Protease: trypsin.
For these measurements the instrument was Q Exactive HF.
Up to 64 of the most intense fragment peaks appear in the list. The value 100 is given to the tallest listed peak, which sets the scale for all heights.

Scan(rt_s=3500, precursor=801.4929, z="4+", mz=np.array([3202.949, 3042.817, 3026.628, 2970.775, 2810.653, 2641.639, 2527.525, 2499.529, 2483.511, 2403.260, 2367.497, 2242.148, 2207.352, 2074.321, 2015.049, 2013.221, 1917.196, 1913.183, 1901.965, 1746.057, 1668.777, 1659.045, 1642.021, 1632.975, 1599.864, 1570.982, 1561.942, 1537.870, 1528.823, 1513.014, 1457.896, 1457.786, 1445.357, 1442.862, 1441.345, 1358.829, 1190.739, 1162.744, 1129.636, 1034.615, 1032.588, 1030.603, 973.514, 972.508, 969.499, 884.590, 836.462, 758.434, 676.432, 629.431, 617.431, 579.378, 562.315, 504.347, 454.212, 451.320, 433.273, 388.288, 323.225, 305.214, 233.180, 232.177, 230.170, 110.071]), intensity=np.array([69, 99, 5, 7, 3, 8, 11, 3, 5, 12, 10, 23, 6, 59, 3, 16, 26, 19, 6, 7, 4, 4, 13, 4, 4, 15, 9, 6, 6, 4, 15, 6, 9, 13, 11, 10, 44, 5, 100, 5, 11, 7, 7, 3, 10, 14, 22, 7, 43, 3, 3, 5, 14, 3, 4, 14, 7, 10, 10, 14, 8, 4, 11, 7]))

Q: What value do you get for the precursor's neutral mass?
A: In daltons, 3201.942, from (m/z − 1.00728) × 4.

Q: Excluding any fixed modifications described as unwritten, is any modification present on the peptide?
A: Yes. Present: a TMTpro tag on the N-terminus, a TMTpro tag on K5, a TMTpro tag on K11, carbamidomethylation on C15 and a TMTpro tag on K19.

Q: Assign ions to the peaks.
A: y1+ +K(+304.21) (451.320), y3+ +GA (579.378), y4+ +P (676.432), y5+ +C(+57.02) (836.462), y7+ +PV (1032.588), y8+ +P (1129.636), y9+ +K(+304.21) (1561.942), y10+ +A (1632.975), y11+ +L (1746.057), y14+ +PAV (2013.221), y17+ +PVK(+304.21) (2641.639), b1+ +(+304.21)-Q (433.273), b2+ +E (562.315), b4+ +PV (758.434), b5+ +K(+304.21) (1190.739), b7+ +PA (1358.829), b8+ +V (1457.896), b9+ +L (1570.982), b10+ +A (1642.021), b11+ +K(+304.21) (2074.321), b14+ +PPV (2367.497), b15+ +C(+57.02) (2527.525), y2-H2O+ (504.347), a5+ (1162.744), a15+ (2499.529), prec+ (3202.949), PPVC(+57.02) internal (454.212), LAK(+304.21) internal (617.431), PVK(+304.21) internal (629.431), PAVLAK(+304.21) internal (884.590), tag ion (305.214)

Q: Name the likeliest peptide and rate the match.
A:
#1 (+304.21)-QEPVK(+304.21)PAVLAK(+304.21)PPVC(+57.02)PGAK(+304.21) (confidence 99%)

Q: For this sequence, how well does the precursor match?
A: Theoretical m/z 801.4927; mass error +0.2 ppm.

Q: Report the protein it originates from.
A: Protein FAM110B (Fam110b, Q5BJX5), residues 72 to 90.

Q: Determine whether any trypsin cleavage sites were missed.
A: No missed cleavages.

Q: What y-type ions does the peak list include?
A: y1, y3, y4, y5, y7, y8, y9, y10, y11, y14 and y17.